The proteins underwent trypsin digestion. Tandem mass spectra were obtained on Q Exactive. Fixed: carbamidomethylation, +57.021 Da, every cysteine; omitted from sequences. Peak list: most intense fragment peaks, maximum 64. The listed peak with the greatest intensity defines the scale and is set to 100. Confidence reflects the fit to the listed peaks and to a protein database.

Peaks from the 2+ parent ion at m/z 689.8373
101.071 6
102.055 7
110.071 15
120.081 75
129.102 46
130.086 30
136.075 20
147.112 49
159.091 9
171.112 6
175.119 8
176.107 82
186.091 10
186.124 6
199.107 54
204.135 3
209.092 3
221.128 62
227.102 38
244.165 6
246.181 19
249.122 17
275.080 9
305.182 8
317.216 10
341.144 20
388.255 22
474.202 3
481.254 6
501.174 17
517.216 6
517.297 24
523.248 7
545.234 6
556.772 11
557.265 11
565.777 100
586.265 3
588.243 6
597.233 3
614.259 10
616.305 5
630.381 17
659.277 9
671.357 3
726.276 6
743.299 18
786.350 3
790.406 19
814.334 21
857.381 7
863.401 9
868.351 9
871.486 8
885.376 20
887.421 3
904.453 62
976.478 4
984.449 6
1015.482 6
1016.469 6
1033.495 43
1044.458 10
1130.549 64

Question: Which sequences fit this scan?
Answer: FTPENCIEAAVK, 0.99

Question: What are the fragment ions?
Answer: immonium E 102.055; immonium F 120.081; y1-H2O 129.102; y1-NH3 130.086; y1 147.112; internal AV 171.112; internal TP 199.107; internal PE-H2O 209.092; a2 221.128; internal PE 227.102; y2 246.181; b2 249.122; internal NC 275.080; y3 317.216; internal PEN 341.144; y4 388.255; internal CIEA 474.202; internal PENC 501.174; y5 517.297; y10-H2O^2 556.772; y10-NH3^2 557.265; y10^2 565.777; internal PENCI 614.259; y11^2 616.305; y6 630.381; internal PENCIE 743.299; y7 790.406; y8-NH3 887.421; y8 904.453; y9-H2O 1015.482; y9-NH3 1016.469; y9 1033.495; y10 1130.549

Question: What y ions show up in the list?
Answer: y1, y2, y3, y4, y5, y6, y7, y8, y9, y10 and y11.